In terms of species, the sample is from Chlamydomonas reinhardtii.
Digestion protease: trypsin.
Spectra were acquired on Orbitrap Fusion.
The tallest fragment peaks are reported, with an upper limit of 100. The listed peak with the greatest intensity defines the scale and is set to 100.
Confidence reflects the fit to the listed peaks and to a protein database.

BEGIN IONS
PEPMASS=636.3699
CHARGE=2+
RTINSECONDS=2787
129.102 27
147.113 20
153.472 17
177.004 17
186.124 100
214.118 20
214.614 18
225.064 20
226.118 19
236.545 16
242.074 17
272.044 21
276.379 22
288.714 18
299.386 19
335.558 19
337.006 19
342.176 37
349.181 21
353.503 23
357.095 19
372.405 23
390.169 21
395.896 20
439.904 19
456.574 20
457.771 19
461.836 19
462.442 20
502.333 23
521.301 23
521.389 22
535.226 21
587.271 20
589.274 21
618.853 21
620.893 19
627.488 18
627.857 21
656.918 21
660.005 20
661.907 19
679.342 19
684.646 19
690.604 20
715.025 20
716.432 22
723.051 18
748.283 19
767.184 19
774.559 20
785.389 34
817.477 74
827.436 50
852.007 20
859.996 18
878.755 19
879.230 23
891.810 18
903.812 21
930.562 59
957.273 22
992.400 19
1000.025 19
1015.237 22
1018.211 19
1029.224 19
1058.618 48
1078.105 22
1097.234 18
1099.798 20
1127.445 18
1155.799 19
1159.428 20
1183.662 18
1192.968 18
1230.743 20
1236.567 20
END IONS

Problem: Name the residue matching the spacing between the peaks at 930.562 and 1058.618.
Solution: The gap equals 128.056 and corresponds to glutamine (Q), which has a residue mass of 128.059.

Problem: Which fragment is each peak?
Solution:
y1: 147.11
y4: 502.33
y6: 716.43
y7: 817.48
y8: 930.56
y9: 1058.62
b2: 214.12
b3: 342.18
y1-18: 129.10
y9-17(2+): 521.30
a2: 186.12
prec-17(2+): 627.86

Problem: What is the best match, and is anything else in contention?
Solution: NVQLTVDQVKK 99%